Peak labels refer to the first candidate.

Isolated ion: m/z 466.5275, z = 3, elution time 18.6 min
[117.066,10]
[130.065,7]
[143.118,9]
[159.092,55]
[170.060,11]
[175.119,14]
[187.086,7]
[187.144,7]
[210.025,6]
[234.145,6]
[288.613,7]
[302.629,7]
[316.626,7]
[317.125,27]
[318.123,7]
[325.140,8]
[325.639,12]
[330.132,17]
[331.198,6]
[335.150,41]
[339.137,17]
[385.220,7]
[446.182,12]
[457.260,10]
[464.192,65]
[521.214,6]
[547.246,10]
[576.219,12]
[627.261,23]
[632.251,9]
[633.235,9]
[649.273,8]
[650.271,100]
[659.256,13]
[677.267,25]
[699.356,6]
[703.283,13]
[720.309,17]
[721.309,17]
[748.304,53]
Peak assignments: [(175.119, "y1 +R"), (335.150, "y2 +C(cam)"), (464.192, "y3 +E"), (650.271, "y4 +W"), (325.639, "y4^2"), (721.309, "y5 +A"), (547.246, "y8^2 +RDT"), (627.261, "y9^2 +C(cam)"), (576.219, "b4"), (288.613, "b4^2"), (677.267, "b5 +T"), (339.137, "b5^2"), (748.304, "b6 +A"), (318.123, "y2-NH3"), (446.182, "y3-H2O"), (317.125, "y4-NH3^2"), (659.256, "b5-H2O"), (330.132, "b5-H2O^2"), (117.066, "a1"), (649.273, "a5"), (720.309, "a6"), (159.092, "imm. W")]
Best candidate: (cam)-SC(cam)RDTAWEC(cam)R (90%)
PTMs: carbamidomethylation on the N-terminus, carbamidomethylation on C2 and carbamidomethylation on C9 | Calculated mass: 1396.5612 Da | Explained intensity: 80% | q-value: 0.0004 | Protein: Condensin complex subunit capg-1 (capg-1, G5EFJ4) | Position in protein: 282-291 | Species: Caenorhabditis elegans | Neutral mass: 1396.561 Da | Residues whose order the peaks leave open: R3-D4

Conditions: In terms of species, the sample is from Caenorhabditis elegans. Sample details: treatment: BS3 cross-linking; dose: 0.5 mM BS3; extract: in-gel trypsin digest of cross-linked bands. The protein sample was treated with trypsin for digestion. What were the spectra measured on? Orbitrap Ascend.